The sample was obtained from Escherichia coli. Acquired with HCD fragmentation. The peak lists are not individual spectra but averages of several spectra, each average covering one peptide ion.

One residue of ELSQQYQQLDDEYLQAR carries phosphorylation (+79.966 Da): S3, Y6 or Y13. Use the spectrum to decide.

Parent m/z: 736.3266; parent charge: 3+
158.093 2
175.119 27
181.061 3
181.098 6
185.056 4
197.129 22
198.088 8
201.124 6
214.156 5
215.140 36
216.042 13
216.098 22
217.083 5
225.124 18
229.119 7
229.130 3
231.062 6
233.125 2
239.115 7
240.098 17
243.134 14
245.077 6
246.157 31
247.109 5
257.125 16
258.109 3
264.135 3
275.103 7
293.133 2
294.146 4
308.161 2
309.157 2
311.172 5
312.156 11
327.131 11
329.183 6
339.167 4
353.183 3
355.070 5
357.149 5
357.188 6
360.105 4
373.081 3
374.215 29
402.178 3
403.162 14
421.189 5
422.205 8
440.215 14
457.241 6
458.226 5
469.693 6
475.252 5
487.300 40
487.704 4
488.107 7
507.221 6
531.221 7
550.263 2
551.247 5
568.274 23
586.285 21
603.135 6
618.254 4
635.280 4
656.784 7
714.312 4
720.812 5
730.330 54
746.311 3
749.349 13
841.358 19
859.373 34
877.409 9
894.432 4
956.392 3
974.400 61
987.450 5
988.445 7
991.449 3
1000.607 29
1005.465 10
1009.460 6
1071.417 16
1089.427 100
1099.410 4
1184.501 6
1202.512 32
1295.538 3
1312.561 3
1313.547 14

y6 at 859.373, y8 at 1089.427 and y9 at 1202.512: consistent with Y13, not with Y6. ion(s): b5 at 586.285, y8 at 1089.427 and y9 at 1202.512 | fits: Y13 | does not fit: S3. The modified residue is Y13: ELSQQYQQLDDEY(ph)LQAR.

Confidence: almost certain, 99%
Annotation: 158.09 y1-NH3; 175.12 y1; 198.09 int(SQ-H2O); 201.12 int(LS); 215.14 a2; 216.04 Y(ph) immonium; 216.10 int(SQ); 217.08 int(DE-CO); 225.12 b2-H2O; 229.12 int(LD); 229.13 y2-NH3; 231.06 int(DD); 243.13 b2; 245.08 int(DE); 246.16 y2; 257.13 int(QQ); 311.17 int(LSQ-H2O); 312.16 b3-H2O; 329.18 int(LSQ); 355.07 int(EY(ph)-H2O); 357.19 y3-NH3; 360.11 int(DDE); 373.08 int(EY(ph)); 374.22 y3; 421.19 y6-H2O²⁺; 440.22 b4-H2O; 457.24 int(LSQQ); 458.23 b4; 487.30 y4; 487.70 y7²⁺; 488.11 int(DEY(ph)); 507.22 int(SQQY); 568.27 b5-H2O; 586.29 b5; 603.14 int(DDEY(ph)); 656.78 y10-H2O²⁺; 720.81 y11-H2O²⁺; 730.33 y5; 749.35 b6; 841.36 y6-H2O; 859.37 y6; 877.41 b7; 956.39 y7-H2O; 974.40 y7; 987.45 b8-H2O; 988.45 b8-NH3; 1005.47 b8; 1071.42 y8-H2O; 1089.43 y8; 1184.50 y9-H2O; 1202.51 y9; 1312.56 y10-H2O; 1313.55 y10-NH3